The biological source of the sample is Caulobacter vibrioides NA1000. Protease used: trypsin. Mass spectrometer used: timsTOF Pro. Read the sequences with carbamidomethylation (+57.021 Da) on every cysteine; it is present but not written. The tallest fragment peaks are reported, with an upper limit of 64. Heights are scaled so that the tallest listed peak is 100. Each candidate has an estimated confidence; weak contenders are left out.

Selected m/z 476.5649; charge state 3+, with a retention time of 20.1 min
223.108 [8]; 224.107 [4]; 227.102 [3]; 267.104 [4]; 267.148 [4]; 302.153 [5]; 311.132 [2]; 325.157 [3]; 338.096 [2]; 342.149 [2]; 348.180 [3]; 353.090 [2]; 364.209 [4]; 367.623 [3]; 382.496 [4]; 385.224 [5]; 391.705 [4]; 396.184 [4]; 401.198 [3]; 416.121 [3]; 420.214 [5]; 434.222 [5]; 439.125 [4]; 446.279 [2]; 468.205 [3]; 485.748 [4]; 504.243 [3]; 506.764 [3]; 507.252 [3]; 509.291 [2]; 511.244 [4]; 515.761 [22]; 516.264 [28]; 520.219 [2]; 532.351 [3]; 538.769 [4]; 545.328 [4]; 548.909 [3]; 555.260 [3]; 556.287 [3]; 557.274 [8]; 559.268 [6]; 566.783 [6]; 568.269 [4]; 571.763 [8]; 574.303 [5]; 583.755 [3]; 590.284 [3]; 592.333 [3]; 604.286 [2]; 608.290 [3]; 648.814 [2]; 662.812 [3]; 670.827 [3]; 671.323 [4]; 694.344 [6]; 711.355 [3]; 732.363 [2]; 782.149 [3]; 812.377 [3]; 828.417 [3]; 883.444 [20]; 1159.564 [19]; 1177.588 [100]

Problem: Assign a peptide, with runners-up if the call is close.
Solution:
#1 SYFFTAHENRR - 99%

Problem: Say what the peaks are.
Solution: y9 at 1177.588; y8^2 13C at 516.264; y8^2 at 515.761; y7 at 883.444; y9-H2O at 1159.564; y4-NH3 at 557.274; a2 at 223.108; y5-NH3 at 694.344; y4 at 574.303; y6^2 at 391.705; y5 at 711.355; y8-H2O^2 at 506.764; y8-NH3^2 at 507.252; y4-H2O at 556.287; y10^2 at 670.827